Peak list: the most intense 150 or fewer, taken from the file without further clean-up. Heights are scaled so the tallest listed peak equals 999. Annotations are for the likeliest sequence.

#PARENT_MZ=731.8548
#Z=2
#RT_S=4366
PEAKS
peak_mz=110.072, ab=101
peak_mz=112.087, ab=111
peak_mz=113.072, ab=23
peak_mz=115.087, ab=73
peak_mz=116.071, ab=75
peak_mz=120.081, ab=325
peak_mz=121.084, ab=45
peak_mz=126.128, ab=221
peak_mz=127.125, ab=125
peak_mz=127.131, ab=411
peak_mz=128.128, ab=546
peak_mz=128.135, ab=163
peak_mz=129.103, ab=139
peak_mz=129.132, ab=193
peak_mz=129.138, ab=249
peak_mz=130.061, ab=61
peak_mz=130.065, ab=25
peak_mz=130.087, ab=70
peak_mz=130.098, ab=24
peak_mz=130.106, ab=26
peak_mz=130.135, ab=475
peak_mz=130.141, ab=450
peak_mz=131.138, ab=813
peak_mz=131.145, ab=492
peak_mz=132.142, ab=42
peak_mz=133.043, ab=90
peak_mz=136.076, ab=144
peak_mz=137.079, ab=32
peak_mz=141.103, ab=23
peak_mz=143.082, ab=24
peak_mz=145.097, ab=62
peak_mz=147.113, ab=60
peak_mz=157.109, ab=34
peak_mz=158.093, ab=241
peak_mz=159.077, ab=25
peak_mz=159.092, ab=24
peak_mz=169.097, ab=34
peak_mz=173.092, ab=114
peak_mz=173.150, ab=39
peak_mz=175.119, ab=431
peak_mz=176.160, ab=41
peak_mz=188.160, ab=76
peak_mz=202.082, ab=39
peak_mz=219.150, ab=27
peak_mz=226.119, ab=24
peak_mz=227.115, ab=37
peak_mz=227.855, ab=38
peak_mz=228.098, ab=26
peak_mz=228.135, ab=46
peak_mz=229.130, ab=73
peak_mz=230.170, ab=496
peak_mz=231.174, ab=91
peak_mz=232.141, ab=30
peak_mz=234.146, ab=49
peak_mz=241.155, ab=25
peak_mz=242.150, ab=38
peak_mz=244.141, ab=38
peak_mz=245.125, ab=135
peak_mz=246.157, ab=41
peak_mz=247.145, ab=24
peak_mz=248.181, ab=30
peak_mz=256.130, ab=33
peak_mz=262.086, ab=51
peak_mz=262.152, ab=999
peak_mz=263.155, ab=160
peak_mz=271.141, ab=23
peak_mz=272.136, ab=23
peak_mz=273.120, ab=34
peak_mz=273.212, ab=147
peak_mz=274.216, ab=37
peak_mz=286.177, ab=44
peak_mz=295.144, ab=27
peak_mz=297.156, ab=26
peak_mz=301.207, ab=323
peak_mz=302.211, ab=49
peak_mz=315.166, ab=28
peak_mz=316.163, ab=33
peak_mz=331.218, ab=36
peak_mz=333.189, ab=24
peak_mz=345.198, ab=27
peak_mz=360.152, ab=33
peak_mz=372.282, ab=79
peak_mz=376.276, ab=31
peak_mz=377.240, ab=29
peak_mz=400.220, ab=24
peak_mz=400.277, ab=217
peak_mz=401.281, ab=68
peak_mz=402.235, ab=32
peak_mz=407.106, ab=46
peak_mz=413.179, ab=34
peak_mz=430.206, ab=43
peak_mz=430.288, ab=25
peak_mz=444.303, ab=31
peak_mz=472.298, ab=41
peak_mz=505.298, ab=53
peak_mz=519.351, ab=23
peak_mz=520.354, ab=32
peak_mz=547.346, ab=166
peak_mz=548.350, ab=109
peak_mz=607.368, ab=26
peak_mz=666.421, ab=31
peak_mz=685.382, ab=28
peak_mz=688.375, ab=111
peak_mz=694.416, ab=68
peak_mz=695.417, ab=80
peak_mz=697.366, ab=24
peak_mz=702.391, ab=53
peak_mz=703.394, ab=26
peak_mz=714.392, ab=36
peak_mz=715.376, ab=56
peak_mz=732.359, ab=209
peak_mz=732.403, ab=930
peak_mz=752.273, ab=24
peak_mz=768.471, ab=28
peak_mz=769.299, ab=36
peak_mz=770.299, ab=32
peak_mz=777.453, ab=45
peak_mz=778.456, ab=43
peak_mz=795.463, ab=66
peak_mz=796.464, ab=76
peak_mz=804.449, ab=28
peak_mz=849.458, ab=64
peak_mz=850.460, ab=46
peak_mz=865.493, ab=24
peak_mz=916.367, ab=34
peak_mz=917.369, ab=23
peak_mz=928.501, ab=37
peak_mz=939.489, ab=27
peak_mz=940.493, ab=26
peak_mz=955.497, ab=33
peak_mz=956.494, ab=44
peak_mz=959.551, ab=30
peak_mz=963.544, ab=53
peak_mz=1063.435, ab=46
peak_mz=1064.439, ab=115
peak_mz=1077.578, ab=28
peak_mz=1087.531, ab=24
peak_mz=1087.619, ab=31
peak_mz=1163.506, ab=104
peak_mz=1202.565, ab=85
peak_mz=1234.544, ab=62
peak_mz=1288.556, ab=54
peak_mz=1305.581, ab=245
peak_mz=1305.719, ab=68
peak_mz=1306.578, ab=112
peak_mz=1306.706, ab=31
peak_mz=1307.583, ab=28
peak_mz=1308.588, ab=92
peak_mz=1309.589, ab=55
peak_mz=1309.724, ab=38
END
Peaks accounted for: 112.087 [imm(R-NH3)]; 120.081 [imm(F)]; 121.084 [imm(F) M+1]; 126.128 [reporter ion]; 127.125 [reporter ion]; 127.131 [reporter ion]; 128.128 [reporter ion]; 128.135 [reporter ion]; 129.132 [reporter ion]; 129.138 [reporter ion]; 130.135 [reporter ion]; 130.141 [reporter ion]; 131.138 [reporter ion]; 131.145 [reporter ion]; 132.142 [reporter ion M+1]; 133.043 [imm(C(cam))]; 157.109 [y1-H2O]; 158.093 [y1-NH3]; 175.119 [y1]; 219.150 [VF-CO internal]; 230.170 [tag ion]; 231.174 [tag ion M+1]; 244.141 [y2-H2O]; 245.125 [y2-NH3]; 247.145 [VF internal]; 262.086 [TC[Carbamidomethyl] internal]; 262.152 [y2]; 263.155 [y2 M+1]; 273.212 [a1]; 274.216 [a1 M+1]; 295.144 [FF internal]; 301.207 [b1]; 302.211 [b1 M+1]; 360.152 [y3-NH3]; 372.282 [a2]; 400.277 [b2]; 401.281 [b2 M+1]; 407.106 [C[Carbamidomethyl]MD internal]; 519.351 [a3]; 547.346 [b3]; 548.350 [b3 M+1]; 666.421 [a4]; 694.416 [b4]; 752.273 [y6-NH3]; 769.299 [y6]; 770.299 [y6 M+1]; 777.453 [b5-H2O]; 778.456 [b5-H2O M+1]; 795.463 [b5]; 916.367 [y7]; 917.369 [y7 M+1]; 955.497 [b6]; 1063.435 [y8]
Sequence: [TMT6plex]-AVFFTC[Carbamidomethyl]MDSR, almost certain
PTMs: a TMT 6/10/11-plex tag on the N-terminus and carbamidomethylation on C6
Elemental formula: C61[13C]4H100N15[15N]O18S2
Calculated mass: 1461.6947 Da
Explained intensity: 62%
Backbone bonds with an ion: 8 of 9
Protein: Carbonic anhydrase (CAHbeta, Q9VHJ5)
Neutral mass: 1461.695 Da

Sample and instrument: The sample is from Drosophila melanogaster. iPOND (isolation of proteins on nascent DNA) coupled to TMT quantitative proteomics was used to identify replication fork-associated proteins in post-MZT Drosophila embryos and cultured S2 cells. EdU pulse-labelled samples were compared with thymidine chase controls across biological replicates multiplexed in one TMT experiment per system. The sample: extract: iPOND streptavidin pull-down of EdU-labelled nascent chromatin; multiplexed conditions: EdU pulse and thymidine chase replicates. Proteolytic enzyme: trypsin. Ion dissociation was performed by HCD.